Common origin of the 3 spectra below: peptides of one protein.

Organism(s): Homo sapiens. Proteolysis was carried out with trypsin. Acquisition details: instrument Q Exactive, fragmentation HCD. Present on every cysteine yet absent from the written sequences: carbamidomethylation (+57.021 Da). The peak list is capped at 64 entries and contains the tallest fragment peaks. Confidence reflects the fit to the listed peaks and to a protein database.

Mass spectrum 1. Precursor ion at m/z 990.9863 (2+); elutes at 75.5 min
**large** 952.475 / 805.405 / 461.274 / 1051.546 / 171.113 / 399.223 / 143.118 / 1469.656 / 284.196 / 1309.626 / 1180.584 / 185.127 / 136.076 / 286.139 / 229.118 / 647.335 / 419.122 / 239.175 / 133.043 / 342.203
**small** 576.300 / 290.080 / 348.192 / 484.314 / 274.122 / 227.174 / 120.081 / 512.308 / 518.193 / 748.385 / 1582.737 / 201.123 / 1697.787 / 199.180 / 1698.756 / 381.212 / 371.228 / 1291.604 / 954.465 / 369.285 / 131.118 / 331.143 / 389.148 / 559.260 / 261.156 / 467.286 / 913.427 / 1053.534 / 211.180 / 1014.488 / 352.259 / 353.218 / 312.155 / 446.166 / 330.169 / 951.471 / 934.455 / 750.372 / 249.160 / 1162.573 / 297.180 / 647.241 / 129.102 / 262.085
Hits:
1) GLLDLCEEVFGTADLYR[Label:13C(6)15N(4)], near certain, 99%
Explained peaks:
* 185.127 = y1
* 348.192 = y2
* 461.274 = y3
* 576.300 = y4
* 647.335 = y5
* 748.385 = y6
* 805.405 = y7
* 952.475 = y8
* 1051.546 = y9
* 1180.584 = y10
* 1309.626 = y11
* 1469.656 = y12
* 1582.737 = y13
* 171.113 = b2
* 284.196 = b3
* 399.223 = b4
* 512.308 = b5
* 1162.573 = y10-H2O
* 381.212 = b4-H2O
* 143.118 = a2
* 371.228 = a4
* 484.314 = a5
* 199.180 = internal LL-CO
* 201.123 = internal LD-CO
* 227.174 = internal LL
* 229.118 = internal LD
* 262.085 = internal CE-CO
* 274.122 = internal LC
* 290.080 = internal CE
* 342.203 = internal LLD
* 389.148 = internal DLC
* 419.122 = internal CEE
* 518.193 = internal DLCE
* 120.081 = Imm-F
* 133.043 = Imm-C(cam)
* 136.076 = Imm-Y

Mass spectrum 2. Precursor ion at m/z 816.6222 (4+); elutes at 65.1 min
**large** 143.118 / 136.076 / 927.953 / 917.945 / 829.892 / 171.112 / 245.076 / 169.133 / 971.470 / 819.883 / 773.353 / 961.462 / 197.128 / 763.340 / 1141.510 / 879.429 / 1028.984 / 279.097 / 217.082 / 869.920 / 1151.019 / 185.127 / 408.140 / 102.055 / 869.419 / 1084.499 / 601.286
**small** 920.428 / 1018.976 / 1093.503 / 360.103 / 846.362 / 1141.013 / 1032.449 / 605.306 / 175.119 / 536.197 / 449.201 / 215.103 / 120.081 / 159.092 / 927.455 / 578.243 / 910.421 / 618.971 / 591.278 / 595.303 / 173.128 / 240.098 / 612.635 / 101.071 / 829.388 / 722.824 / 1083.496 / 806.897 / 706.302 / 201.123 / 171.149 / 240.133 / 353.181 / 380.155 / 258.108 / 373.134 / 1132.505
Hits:
1) AVYDEQGTVDEDSPVLTQDR[Label:13C(6)15N(4)]DWEAYWR[Label:13C(6)15N(4)], near certain, 99%
Explained peaks:
* 185.127 = y1
* 605.306 = y4
* 920.428 = y6
* 601.286 = y8(2+)
* 722.824 = y10(2+)
* 773.353 = y11(2+)
* 829.892 = y12(2+)
* 879.429 = y13(2+)
* 927.953 = y14(2+)
* 618.971 = y14(3+)
* 971.470 = y15(2+)
* 1028.984 = y16(2+)
* 1093.503 = y17(2+)
* 1151.019 = y18(2+)
* 171.112 = b2
* 449.201 = b4
* 578.243 = b5
* 706.302 = b6
* 1084.499 = y17-H2O(2+)
* 846.362 = b8-H2O
* 143.118 = a2
* 169.133 = internal PV-CO
* 173.128 = internal TV-CO
* 197.128 = internal PV
* 201.123 = internal TV
* 215.103 = internal VD
* 217.082 = internal DE-CO
* 240.098 = internal EQ-H2O
* 245.076 = internal DE
* 258.108 = internal EQ
* 279.097 = internal YD
* 360.103 = internal DED
* 373.134 = internal DEQ
* 408.140 = internal YDE
* 536.197 = internal YDEQ
* 101.071 = Imm-Q
* 102.055 = Imm-E
* 136.076 = Imm-Y
* 159.092 = Imm-W

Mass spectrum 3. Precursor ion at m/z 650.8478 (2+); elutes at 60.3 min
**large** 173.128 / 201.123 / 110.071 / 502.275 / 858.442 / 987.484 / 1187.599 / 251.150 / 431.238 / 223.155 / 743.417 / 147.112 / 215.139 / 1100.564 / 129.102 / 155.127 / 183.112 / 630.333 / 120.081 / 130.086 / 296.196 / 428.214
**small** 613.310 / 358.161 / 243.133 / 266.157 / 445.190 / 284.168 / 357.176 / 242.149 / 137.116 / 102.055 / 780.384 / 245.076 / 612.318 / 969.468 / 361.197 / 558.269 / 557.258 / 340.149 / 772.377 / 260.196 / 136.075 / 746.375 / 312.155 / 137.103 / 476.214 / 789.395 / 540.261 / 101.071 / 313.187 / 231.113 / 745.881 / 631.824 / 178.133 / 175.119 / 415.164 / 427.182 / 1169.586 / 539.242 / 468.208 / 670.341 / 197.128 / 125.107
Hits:
1) ISLEDIQAFEK[Label:13C(6)15N(2)], near certain, 99%
Explained peaks:
* 155.127 = y1
* 284.168 = y2
* 431.238 = y3
* 502.275 = y4
* 630.333 = y5
* 743.417 = y6
* 858.442 = y7
* 987.484 = y8
* 1100.564 = y9
* 1187.599 = y10
* 201.123 = b2
* 558.269 = b5
* 137.116 = y1-H2O
* 266.157 = y2-H2O
* 612.318 = y5-H2O
* 613.310 = y5-NH3
* 969.468 = y8-H2O
* 1169.586 = y10-H2O
* 183.112 = b2-H2O
* 296.196 = b3-H2O
* 540.261 = b5-H2O
* 173.128 = a2
* 215.139 = internal LE-CO
* 242.149 = internal IQ
* 243.133 = internal LE
* 245.076 = internal ED
* 313.187 = internal IQA
* 340.149 = internal LED-H2O
* 357.176 = internal DIQ
* 358.161 = internal LED
* 428.214 = internal DIQA
* 445.190 = internal SLED
* 476.214 = internal QAFE
* 101.071 = Imm-Q
* 102.055 = Imm-E
* 120.081 = Imm-F

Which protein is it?
DnaJ homolog subfamily C member 9 (DNAJC9, Q8WXX5).

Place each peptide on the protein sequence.
GLLDLCEEVFGTADLYR (2-18), AVYDEQGTVDEDSPVLTQDRDWEAYWR (76-102), ISLEDIQAFEK (108-118).

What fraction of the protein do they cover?
The coverage comes to 55 of 260 residues, or 21%.